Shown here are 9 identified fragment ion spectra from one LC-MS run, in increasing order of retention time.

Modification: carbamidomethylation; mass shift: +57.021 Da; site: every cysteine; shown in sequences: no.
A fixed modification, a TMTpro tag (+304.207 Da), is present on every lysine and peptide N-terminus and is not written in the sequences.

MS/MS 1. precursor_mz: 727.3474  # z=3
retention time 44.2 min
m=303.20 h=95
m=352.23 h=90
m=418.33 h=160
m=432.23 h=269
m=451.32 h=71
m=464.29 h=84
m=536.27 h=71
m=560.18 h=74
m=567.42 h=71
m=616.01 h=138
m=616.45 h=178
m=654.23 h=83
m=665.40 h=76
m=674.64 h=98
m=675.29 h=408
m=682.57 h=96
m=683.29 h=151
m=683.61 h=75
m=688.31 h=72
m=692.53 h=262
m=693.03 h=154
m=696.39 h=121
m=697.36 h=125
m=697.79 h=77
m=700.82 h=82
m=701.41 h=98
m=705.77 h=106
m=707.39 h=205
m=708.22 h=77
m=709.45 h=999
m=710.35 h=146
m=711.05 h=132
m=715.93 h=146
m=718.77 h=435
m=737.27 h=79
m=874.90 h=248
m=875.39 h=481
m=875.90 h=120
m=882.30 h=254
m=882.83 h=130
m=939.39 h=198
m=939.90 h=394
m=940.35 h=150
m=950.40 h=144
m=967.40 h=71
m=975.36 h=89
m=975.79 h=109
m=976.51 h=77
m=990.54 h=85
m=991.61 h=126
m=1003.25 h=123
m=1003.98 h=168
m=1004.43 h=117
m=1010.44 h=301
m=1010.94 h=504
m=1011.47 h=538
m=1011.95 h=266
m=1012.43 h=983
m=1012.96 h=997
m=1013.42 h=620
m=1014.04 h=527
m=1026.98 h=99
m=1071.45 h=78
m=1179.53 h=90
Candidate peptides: {"ICEGGEAAGQAERDEAGR": "strong, 90%"}
Error: -2.1 ppm; Intensity explained: 22%; Bonds covered: 8 of 17; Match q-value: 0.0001
Interpreted peaks:
875.39,b14 2+
675.29,b11 2+
939.90,b15 2+
432.23,y4
882.30,y17 2+
707.39,b3
418.33,b1
950.40,b6
616.01,y12 2+
303.20,y3
352.23,y6 2+
975.36,b16 2+
737.27,y15 2+
1071.45,y10-NH3
708.22,b3 M+1

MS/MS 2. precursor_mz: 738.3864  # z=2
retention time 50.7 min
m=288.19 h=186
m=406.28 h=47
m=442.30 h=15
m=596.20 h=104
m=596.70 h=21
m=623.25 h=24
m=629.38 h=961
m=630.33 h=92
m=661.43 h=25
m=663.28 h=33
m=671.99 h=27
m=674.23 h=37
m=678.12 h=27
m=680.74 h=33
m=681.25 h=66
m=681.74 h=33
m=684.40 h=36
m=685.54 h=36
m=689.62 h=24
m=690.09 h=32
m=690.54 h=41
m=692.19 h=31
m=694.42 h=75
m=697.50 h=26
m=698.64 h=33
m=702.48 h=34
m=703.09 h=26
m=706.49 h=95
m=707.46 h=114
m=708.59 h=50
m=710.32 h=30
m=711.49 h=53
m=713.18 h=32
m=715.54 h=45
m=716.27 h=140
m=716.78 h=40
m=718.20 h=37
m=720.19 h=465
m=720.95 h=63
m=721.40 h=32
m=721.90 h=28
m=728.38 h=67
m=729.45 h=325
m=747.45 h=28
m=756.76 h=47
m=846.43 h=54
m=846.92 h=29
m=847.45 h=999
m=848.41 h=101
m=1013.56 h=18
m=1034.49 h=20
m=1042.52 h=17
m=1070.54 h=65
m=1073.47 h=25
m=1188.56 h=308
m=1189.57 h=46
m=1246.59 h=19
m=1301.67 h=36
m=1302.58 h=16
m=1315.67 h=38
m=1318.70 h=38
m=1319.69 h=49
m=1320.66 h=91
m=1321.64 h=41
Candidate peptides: {"TGPTADPEDLR": "very strong, 99%"}
Error: -0.4 ppm; Intensity explained: 55%; Bonds covered: 6 of 10; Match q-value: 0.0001
Interpreted peaks:
847.45,b6
629.38,y5
729.45,prec-H2O 2+
1188.56,b9
288.19,y2
848.41,b6 M+1
630.33,y5 M+1
1070.54,y10
406.28,b1
1189.57,b9 M+1
1301.67,b10
1073.47,b8
661.43,b4
1302.58,b10 M+1

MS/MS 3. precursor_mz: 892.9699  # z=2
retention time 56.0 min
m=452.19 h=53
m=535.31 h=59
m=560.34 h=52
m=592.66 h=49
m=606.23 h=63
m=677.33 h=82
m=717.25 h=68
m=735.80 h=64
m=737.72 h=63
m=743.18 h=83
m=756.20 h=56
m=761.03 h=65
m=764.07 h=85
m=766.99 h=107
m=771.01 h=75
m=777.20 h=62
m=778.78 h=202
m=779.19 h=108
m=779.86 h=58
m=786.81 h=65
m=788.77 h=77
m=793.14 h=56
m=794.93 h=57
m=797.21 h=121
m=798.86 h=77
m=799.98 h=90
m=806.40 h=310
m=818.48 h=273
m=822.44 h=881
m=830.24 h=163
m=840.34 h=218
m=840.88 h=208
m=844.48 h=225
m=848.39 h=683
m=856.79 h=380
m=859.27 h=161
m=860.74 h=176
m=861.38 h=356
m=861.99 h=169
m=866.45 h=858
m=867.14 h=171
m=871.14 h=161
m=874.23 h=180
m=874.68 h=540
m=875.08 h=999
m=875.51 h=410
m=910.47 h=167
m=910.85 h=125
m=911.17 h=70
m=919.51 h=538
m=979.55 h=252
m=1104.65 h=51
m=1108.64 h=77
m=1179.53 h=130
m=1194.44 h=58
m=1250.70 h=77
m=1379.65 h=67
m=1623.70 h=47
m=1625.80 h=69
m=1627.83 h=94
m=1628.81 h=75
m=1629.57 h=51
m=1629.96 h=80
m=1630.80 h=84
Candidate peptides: {"TEAAELPPAPEEAR": "strong, 90%"}
Error: -1.4 ppm; Intensity explained: 22%; Bonds covered: 6 of 13; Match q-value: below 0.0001
Interpreted peaks:
866.45,y8
919.51,b6
806.40,b5
979.55,y9
1179.53,y11
677.33,b4
1108.64,y10
1250.70,y12
1379.65,y13
606.23,b3
535.31,b2

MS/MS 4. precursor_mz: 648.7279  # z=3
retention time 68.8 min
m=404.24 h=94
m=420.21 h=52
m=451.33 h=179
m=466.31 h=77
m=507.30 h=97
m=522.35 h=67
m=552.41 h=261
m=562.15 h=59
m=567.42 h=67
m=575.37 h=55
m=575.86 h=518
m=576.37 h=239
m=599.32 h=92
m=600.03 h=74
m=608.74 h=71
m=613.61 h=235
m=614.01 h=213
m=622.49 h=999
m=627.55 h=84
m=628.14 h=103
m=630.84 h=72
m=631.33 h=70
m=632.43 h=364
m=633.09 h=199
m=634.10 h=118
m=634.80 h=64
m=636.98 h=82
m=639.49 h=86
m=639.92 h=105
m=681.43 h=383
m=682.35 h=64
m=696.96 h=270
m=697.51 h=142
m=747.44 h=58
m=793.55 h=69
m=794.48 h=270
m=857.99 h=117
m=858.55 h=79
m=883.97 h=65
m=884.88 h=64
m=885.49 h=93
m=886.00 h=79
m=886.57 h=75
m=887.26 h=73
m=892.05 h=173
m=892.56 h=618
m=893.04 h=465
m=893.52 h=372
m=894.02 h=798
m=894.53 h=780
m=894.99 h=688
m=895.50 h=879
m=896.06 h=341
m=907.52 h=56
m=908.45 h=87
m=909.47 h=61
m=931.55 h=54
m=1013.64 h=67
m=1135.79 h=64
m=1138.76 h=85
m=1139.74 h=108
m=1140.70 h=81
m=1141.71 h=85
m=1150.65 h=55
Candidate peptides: {"GRPVWLHIETK": "very strong, 99%"}
Error: +0.9 ppm; Intensity explained: 22%; Bonds covered: 5 of 10; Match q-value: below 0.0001
Interpreted peaks:
575.86,b7 2+
681.43,y3
632.43,b8 2+
696.96,b9 2+
794.48,y4
552.41,y2
451.33,y1
507.30,b6 2+
466.31,y5 2+
1013.64,b6
682.35,y3 M+1
747.44,b10 2+
1150.65,b7
931.55,y5

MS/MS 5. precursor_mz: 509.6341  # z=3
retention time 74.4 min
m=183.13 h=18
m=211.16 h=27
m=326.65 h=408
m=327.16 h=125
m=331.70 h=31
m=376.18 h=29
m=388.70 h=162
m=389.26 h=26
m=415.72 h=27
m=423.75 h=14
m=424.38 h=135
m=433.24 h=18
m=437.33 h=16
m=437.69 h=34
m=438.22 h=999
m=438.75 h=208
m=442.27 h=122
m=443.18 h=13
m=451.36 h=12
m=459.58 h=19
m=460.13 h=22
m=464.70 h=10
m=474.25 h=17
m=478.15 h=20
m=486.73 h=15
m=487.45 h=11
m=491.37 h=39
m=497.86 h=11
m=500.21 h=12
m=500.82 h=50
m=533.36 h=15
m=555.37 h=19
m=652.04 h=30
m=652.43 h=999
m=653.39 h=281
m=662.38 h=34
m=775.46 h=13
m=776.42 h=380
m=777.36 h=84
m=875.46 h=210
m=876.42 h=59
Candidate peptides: {"DLENVPLPVAR": "very strong, 99%"}
Error: +1.0 ppm; Intensity explained: 83%; Bonds covered: 5 of 10; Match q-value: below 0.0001
Interpreted peaks:
438.22,b5 2+
652.43,y6
326.65,y6 2+
776.42,b4
653.39,y6 M+1
875.46,b5
388.70,b4 2+
424.38,y8-H2O 2+ or y4-H2O
442.27,y4
777.36,b4 M+1
876.42,b5 M+1
662.38,b3
331.70,b3 2+
376.18,y7 2+
555.37,y5
443.18,y4 M+1

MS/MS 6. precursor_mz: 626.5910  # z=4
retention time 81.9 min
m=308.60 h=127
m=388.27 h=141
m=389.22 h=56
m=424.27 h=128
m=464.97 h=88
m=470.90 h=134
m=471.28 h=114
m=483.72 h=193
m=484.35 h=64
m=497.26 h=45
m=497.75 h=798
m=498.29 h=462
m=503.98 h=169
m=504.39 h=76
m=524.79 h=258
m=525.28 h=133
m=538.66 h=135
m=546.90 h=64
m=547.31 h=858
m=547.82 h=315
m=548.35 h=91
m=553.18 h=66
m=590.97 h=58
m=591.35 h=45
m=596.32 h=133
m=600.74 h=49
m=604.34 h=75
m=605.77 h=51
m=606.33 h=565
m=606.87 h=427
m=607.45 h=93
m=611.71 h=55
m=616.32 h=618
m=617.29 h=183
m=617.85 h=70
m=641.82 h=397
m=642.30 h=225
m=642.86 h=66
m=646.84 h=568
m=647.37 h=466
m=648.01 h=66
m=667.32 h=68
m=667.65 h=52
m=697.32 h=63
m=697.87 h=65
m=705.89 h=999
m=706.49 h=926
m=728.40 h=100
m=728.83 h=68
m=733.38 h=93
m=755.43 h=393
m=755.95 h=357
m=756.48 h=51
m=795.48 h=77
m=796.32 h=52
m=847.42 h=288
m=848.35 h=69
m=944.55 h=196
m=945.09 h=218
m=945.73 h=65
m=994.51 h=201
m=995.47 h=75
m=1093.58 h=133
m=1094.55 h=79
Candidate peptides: {"DALENFVQAYKPDAASR": "very strong, 99%"}
Error: -0.6 ppm; Intensity explained: 43%; Bonds covered: 9 of 16; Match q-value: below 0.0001
Interpreted peaks:
705.89,y10 2+
616.32,y6
646.84,b9 2+
606.33,y8 2+
641.82,y9 2+
755.43,y11 2+
847.42,b5
524.79,y7 2+
994.51,b6
944.55,b11 2+
617.29,y6 M+1
503.98,y11 3+
1093.58,b7
424.27,b5 2+
308.60,y6 2+
471.28,y10 3+
728.40,b10 2+
733.38,b4
1094.55,b7 M+1
604.34,b3
995.47,b6 M+1
848.35,b5 M+1

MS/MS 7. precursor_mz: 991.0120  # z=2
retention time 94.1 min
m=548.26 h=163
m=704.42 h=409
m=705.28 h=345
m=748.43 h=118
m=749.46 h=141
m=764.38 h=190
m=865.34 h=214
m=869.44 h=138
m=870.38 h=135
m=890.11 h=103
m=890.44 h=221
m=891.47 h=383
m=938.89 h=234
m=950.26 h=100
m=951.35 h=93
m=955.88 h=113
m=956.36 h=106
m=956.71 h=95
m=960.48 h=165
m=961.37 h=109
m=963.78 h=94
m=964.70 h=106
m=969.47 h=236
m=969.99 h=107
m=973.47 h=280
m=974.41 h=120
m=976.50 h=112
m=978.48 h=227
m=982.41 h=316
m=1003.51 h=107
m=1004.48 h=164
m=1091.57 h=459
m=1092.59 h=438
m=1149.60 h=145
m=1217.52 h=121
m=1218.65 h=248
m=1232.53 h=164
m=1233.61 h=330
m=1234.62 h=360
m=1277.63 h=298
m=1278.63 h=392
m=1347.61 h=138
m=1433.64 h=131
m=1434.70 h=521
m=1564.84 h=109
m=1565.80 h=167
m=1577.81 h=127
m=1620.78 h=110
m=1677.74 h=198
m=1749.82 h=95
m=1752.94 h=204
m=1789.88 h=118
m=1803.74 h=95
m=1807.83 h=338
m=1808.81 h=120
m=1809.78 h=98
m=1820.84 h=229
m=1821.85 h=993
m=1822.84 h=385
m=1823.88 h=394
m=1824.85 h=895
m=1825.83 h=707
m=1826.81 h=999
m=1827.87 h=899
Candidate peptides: {"GGESETLIGEWLTER": "strong, 90%"}
Error: -1.5 ppm; Intensity explained: 20%; Bonds covered: 7 of 14; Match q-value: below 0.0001
Interpreted peaks:
1091.57,b8
704.42,y5
982.41,prec-H2O 2+
1277.63,b10
978.48,b7
890.44,y7
865.34,b6
1677.74,b13
764.38,b5
960.48,b7-H2O
548.26,b3
1433.64,y12
1217.52,y10
961.37,b7-H2O M+1
1003.51,y8

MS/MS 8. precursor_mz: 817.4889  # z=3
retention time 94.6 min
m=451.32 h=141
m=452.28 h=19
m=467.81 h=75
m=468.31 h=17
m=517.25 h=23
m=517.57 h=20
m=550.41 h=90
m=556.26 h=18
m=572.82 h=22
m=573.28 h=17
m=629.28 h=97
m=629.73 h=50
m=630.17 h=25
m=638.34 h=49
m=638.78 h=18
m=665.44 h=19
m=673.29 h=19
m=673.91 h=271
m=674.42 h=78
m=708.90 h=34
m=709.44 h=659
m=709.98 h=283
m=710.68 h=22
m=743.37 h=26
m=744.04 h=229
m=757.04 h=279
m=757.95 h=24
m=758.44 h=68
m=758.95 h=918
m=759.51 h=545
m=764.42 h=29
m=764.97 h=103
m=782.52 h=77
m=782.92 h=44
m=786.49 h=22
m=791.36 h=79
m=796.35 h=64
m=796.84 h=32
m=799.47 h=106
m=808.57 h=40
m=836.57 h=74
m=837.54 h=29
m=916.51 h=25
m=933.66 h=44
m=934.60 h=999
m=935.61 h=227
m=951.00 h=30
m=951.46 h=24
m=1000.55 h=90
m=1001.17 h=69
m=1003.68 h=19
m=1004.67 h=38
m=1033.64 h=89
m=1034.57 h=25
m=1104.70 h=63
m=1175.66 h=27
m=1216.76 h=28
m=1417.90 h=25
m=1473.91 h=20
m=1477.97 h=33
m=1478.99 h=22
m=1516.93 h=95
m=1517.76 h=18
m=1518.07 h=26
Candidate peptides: {"FTAVLPAGTLAAVPTDAVK": "very strong, 99%"}
Error: +0.3 ppm; Intensity explained: 59%; Bonds covered: 9 of 18; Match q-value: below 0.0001
Interpreted peaks:
934.60,y6
758.95,b13 2+
709.44,b12 2+
673.91,b11 2+
935.61,y6 M+1
451.32,y1
629.28,b10-H2O 2+
1516.93,b13
1000.55,b18 2+ or y18 2+
550.41,y2
1033.64,y7
836.57,b5
1104.70,y8
638.34,b10 2+
933.66,b6
1004.67,b7
951.00,b17 2+
1175.66,y9
1417.90,b12
916.51,y6-H2O
1034.57,y7 M+1
572.82,b9-H2O 2+

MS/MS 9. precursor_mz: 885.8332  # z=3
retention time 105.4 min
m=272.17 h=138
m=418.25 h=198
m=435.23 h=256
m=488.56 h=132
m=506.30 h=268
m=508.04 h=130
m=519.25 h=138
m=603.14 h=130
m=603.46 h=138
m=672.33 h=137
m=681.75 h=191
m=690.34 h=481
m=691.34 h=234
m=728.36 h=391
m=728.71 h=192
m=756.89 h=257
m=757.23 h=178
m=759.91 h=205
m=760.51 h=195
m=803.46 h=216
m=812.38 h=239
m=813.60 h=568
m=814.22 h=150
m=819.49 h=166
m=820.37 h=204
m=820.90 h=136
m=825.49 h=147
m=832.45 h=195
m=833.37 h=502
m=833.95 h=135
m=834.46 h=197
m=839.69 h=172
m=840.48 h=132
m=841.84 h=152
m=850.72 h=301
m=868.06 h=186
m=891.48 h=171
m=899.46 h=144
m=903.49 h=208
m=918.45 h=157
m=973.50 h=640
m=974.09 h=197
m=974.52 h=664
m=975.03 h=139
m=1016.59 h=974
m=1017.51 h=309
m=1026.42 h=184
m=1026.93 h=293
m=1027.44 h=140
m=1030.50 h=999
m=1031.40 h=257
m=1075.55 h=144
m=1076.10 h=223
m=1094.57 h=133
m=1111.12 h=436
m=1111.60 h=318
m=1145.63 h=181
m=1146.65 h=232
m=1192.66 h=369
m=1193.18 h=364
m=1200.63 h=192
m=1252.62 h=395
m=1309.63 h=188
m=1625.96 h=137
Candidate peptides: {"ELVAWLPTQLGLGPGDVVAYPR": "strong, 90%"}
Error: +0.8 ppm; Intensity explained: 45%; Bonds covered: 11 of 21; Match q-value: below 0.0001
Interpreted peaks:
1030.50,y10
1016.59,b6
973.50,y9
813.60,b12 2+
1111.12,b19 2+
1192.66,b20 2+
1017.51,b6 M+1
506.30,y4
756.89,b11 2+
1031.40,y10 M+1
435.23,y3
1076.10,b18 2+
903.49,b5
820.37,y16 2+
418.25,y3-NH3
1200.63,y12
868.06,y17-H2O 2+
1026.42,b17 2+
819.49,y7
841.84,b13 2+
272.17,y2
519.25,a2
1625.96,b12

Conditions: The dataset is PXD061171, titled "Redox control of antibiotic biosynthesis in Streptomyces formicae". Taxonomy: Streptomyces formicae. The protease used was trypsin. Instrument: Orbitrap Eclipse; fragmentation: CID. Fragment m/z values are accurate only to about 0.5.